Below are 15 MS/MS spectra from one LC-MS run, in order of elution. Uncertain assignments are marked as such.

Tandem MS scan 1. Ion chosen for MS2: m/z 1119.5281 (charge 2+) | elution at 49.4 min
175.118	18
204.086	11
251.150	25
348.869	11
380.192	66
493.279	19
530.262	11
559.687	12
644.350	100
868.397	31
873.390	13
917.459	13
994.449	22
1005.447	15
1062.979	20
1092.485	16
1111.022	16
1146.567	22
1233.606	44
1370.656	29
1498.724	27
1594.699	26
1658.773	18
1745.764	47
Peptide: IHEISC(+57.02)GAHSTQC(+57.02)IPVSWR
Conf.: firm, 99%
Calculated mass: 2237.0470 Da | Matched intensity: 95% | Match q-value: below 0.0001 | Residues the ladder does not order: G7-A8, T11-Q12, C13-I14, P15-W18
Interpreted peaks: 644.350 y5, 380.192 b3, 1745.764 y15, 1233.606 y10, 868.397 b8, 1370.656 y11, 1498.724 y13, 1594.699 b14, 251.150 b2, 1146.567 y9, 994.449 y17++, 1062.979 y18++, 493.279 b4, 175.118 y1, 1658.773 y14, 1111.022 parent-NH3++, 1092.485 b10, 1005.447 b9, 873.390 y15++, 917.459 y7, 530.262 y4-NH3

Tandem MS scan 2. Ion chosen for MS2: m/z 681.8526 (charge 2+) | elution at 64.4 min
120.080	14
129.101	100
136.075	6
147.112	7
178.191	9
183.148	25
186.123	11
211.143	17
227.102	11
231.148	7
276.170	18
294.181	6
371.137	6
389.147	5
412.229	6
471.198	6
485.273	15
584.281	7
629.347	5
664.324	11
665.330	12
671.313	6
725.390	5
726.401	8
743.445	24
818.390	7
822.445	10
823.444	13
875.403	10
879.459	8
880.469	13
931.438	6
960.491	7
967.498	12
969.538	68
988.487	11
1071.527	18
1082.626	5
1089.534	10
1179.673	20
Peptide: (-17.03)-QIATSGPPPEGGLR
Conf.: tentative, 60%
Interpreted peaks: 822.445 y8, 879.459 y9, 725.390 y7

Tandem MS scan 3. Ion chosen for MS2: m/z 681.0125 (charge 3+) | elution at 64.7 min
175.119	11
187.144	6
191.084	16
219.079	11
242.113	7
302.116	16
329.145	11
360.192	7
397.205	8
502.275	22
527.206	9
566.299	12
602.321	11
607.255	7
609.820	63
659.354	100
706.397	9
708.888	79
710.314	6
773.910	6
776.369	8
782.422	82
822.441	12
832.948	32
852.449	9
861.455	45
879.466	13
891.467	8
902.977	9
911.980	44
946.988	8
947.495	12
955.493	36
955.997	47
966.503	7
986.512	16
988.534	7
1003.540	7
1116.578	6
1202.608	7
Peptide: MSTGTFVVSQPLNYRGGAR
Conf.: firm, 99%
Calculated mass: 2040.0211 Da | Matched intensity: 85% | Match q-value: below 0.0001 | Residues the ladder does not order: P11-L12, N13-A18
Interpreted peaks: 659.354 y12++, 782.422 y14++, 708.888 y13++, 609.820 y11++, 955.997 y18++ iso1, 861.455 y16++, 911.980 y17++, 955.493 y18++, 832.948 y15++, 502.275 y9++, 986.512 y9-NH3, 191.084 a2, 302.116 b3-H2O, 947.495 y18-NH3++ iso1, 566.299 y10++, 219.079 b2, 175.119 y1, 852.449 y16-H2O++, 902.977 y17-H2O++, 776.369 y7-NH3, 946.988 y18-NH3++, 397.205 y7++, 1003.540 y9, 607.255 b6-H2O, 773.910 y14-NH3++

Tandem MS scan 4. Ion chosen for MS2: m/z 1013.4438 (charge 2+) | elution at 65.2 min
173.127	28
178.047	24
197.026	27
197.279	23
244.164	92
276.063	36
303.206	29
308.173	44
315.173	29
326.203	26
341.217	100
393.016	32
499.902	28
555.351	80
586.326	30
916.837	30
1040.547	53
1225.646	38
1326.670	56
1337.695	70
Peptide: DC(+57.02)FNYNEDSPTQPTLPK
Conf.: good, 90%
Calculated mass: 2024.8786 Da | Matched intensity: 30% | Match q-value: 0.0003 | Residues the ladder does not order: D1-C2, F3-Y5, N6-Q12, P13-L15, P16-K17
Interpreted peaks: 244.164 y2, 555.351 y5, 1326.670 y12, 276.063 b2

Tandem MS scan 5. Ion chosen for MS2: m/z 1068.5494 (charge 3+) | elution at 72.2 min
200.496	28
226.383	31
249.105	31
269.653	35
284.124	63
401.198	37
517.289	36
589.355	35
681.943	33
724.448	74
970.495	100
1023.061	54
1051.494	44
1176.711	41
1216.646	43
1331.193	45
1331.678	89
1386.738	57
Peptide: ETAIQTEDSAISESPEEPLPNLKPKPNLR
Conf.: tentative, 60%
Interpreted peaks: 724.448 y6, 284.124 b3-H2O, 1023.061 y18++, 1331.193 y24++, 1176.711 y10

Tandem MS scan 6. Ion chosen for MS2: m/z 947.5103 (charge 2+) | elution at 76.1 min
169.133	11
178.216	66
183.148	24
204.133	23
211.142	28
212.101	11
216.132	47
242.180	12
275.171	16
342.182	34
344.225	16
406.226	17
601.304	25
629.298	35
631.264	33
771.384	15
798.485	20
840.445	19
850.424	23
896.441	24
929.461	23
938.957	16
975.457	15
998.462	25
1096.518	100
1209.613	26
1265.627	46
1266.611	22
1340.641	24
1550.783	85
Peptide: SKKPIMLPVTFMDGTTK
Conf.: good, 90%
Calculated mass: 1893.0104 Da | Matched intensity: 42% | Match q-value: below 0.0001 | Residues the ladder does not order: S1-K2, P4-I5, P8-D13, G14-K17
Interpreted peaks: 1096.518 y10, 1550.783 y14, 216.132 b2, 342.182 internal PIM, 1209.613 y11, 1340.641 y12, 798.485 b7, 406.226 y4, 344.225 b3
Likely co-fragmented peptide: YGLSAHPVAPQMFGYAGK, 2+, precursor 947.47. Ions: 204.133 y2, 275.171 y3, 629.298 b6, 998.462 y9, 1265.627 y12

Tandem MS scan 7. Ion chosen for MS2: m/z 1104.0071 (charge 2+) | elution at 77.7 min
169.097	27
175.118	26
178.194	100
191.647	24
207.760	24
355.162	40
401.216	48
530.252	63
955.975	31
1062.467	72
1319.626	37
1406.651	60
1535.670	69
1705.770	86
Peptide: ADPAFGLESSGIAGTTSDEPER
Conf.: good, 90%
Calculated mass: 2206.0026 Da | Matched intensity: 75% | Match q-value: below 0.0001 | Residues the ladder does not order: A1-A4, G6-L7, S10-I12, A13-D18, P20-E21
Interpreted peaks: 1705.770 y17, 1062.467 y10, 1535.670 y15, 530.252 y4, 1406.651 y14, 401.216 y3, 355.162 b4, 1319.626 y13, 169.097 internal PA, 175.118 y1

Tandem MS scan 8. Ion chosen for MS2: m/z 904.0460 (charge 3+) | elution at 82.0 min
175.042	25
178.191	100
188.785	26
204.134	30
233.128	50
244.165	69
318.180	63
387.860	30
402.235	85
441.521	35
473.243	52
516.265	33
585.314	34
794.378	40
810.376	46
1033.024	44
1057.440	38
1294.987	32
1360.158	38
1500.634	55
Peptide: GIDSEDAYPYVGQEESC(+57.02)MYNPTGK
Conf.: tentative, 60%
Interpreted peaks: 402.235 y4, 1500.634 y13, 810.376 y7, 1057.440 y9, 204.134 y2

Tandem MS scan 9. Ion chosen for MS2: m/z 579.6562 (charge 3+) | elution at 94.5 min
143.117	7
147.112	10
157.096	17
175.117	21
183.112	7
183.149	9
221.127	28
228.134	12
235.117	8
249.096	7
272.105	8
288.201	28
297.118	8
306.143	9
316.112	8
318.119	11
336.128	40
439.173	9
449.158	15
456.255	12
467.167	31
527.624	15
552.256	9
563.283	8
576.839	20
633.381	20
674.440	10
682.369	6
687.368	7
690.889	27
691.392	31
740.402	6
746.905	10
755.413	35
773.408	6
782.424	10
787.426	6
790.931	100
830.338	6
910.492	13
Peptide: GVAEDIAHILKQMRR
Conf.: good, 90%
Calculated mass: 1735.9516 Da | Matched intensity: 51% | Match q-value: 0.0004 | Residues the ladder does not order: G1-V2, A7-R14
Interpreted peaks: 790.931 y13++, 755.413 y12++, 691.392 y11++ iso1, 690.889 y11++, 175.117 y1, 576.839 y9++, 633.381 y10++, 157.096 b2, 527.624 y13+++, 228.134 b3, 782.424 y13-NH3++, 746.905 y12-NH3++, 316.112 internal AED, 773.408 b14-NH3++

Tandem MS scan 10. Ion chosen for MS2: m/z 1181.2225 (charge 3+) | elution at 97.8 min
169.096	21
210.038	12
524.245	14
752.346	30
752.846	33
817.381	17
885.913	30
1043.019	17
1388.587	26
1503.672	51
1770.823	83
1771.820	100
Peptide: MFPTFQVKLFGMDPMADYMLLMDFVPVDDK
Conf.: tentative, 60%
Interpreted peaks: 1771.820 y15, 1770.823 b15, 885.913 b15++, 752.346 b6, 524.245 y9-H2O++

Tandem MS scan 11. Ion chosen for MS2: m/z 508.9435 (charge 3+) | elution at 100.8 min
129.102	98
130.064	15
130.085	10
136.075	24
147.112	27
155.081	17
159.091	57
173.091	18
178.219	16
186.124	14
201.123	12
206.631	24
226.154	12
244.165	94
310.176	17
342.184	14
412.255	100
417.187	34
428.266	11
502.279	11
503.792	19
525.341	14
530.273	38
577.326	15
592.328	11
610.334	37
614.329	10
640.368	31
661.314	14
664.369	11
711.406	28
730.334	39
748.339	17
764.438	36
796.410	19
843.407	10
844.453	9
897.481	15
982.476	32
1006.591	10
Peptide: EAWKIWADIPAPK
Conf.: firm, 99%
Calculated mass: 1523.8136 Da | Matched intensity: 60% | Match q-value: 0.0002 | Residues the ladder does not order: E1-I5, P10-A11
Interpreted peaks: 412.255 y4, 129.102 y1-H2O, 244.165 y2, 159.091 immonium W, 610.334 b5-H2O, 982.476 b8-H2O, 640.368 y6, 711.406 y7, 147.112 y1, 206.631 y4++, 796.410 b6-H2O, 173.091 a2, 897.481 y8, 525.341 y5, 226.154 y2-H2O, 428.266 internal WKI, 130.085 y1-NH3

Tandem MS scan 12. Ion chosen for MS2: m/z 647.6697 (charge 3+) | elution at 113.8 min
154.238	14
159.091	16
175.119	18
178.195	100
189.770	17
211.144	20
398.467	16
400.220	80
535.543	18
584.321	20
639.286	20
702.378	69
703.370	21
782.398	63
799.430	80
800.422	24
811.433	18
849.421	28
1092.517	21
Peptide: MPLLELGGETTPPLSTER
Conf.: good, 90%
Calculated mass: 1939.9925 Da | Matched intensity: 56% | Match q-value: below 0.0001 | Residues the ladder does not order: M1-L3, L4-G8, E9-T11, P13-E17
Interpreted peaks: 400.220 y7++, 799.430 y7, 702.378 y6, 782.398 y7-NH3, 800.422 y15++, 211.144 internal PL, 811.433 b8, 175.119 y1

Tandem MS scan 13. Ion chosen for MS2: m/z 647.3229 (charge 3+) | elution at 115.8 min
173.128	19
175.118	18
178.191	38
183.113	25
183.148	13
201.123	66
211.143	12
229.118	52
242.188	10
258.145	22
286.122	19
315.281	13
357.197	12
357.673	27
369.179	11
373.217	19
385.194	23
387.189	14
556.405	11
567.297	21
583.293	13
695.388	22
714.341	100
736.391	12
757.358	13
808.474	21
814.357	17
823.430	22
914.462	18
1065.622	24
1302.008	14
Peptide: GGLGEEAAEVLSIPEDTPR
Conf.: good, 90%
Calculated mass: 1938.9535 Da | Matched intensity: 28% | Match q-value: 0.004 | Residues the ladder does not order: G1-E9, V10-L11, S12-I13, P14-D16, T17-P18
Interpreted peaks: 714.341 y6, 357.673 y6++, 373.217 y3, 175.118 y1, 914.462 y8, 814.357 b9

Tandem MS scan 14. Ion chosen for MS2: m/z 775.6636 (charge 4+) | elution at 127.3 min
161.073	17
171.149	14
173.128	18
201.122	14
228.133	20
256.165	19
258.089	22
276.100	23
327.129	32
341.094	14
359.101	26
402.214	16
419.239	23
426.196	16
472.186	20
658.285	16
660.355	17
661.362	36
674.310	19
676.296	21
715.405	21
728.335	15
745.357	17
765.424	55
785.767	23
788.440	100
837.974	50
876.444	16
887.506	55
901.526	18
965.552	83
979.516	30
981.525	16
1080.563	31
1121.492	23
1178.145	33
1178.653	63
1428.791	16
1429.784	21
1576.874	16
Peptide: GMSLNLEPDNVGVVVFGNDKLIKEGDIVK
Conf.: good, 90%
Calculated mass: 3098.6322 Da | Matched intensity: 63% | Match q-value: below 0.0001 | Residues the ladder does not order: G1-S3, L4-E7, P8-V11, G12-V13, V15-F16, G17-L21, E24-K29
Interpreted peaks: 788.440 y7, 965.552 y18++, 1178.653 y22++ iso1, 887.506 y16++, 837.974 y15++, 1178.145 y22++, 327.129 internal PDN, 276.100 b3, 785.767 y22+++, 258.089 b3-H2O, 1429.784 y13 iso1, 228.133 internal LN, 256.165 internal VGV, 901.526 y8, 173.128 internal SL-CO, 660.355 y6, 745.357 b7, 161.073 a2, 426.196 internal PDNV, 1428.791 y13, 728.335 b7-NH3, 201.122 internal SL

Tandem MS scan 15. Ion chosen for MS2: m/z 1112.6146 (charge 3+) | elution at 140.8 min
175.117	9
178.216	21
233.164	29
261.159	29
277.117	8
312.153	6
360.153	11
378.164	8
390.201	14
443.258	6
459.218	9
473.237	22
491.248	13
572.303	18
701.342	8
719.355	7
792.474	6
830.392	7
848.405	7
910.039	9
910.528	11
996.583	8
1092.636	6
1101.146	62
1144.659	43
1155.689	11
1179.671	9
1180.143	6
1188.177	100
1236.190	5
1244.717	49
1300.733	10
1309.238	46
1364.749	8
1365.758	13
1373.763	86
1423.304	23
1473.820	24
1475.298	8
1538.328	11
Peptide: LFETVEELSSPLTAHVTGRIPLWLTGSLLR
Conf.: good, 90%
Calculated mass: 3334.8289 Da | Matched intensity: 87% | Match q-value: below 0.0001 | Residues the ladder does not order: L1-F2, P11-A14, H15-I20, P21-L29
Interpreted peaks: 1188.177 y22++, 1373.763 y25++, 1101.146 y20++, 1244.717 y23++, 1309.238 y24++, 1144.659 y21++, 261.159 b2, 233.164 a2, 1473.820 y27++, 1423.304 y26++, 473.237 b4-H2O, 572.303 b5-H2O, 390.201 b3, 491.248 b4, 1155.689 y10, 360.153 internal FET-H2O, 1538.328 y28++, 1300.733 y24-NH3++, 1179.671 y22-NH3++, 175.117 y1, 910.039 y16++, 1364.749 y25-H2O++, 701.342 b6-H2O, 378.164 internal FET, 277.117 internal FE, 830.392 b7-H2O, 848.405 b7, 719.355 b6, 1092.636 y20-NH3++

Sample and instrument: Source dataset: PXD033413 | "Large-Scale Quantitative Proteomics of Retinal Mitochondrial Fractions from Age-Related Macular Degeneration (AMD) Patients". Organism of origin: Homo sapiens. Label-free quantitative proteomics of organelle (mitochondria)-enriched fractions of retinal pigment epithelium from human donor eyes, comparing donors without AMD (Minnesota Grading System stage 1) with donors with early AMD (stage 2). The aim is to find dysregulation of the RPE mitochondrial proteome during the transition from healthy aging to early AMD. Recorded for this sample: material: retinal pigment epithelium, organelle-enriched fraction; clinical group: no AMD (Minnesota Grading System stage 1). Digested with trypsin. MS used: Orbitrap Fusion Lumos.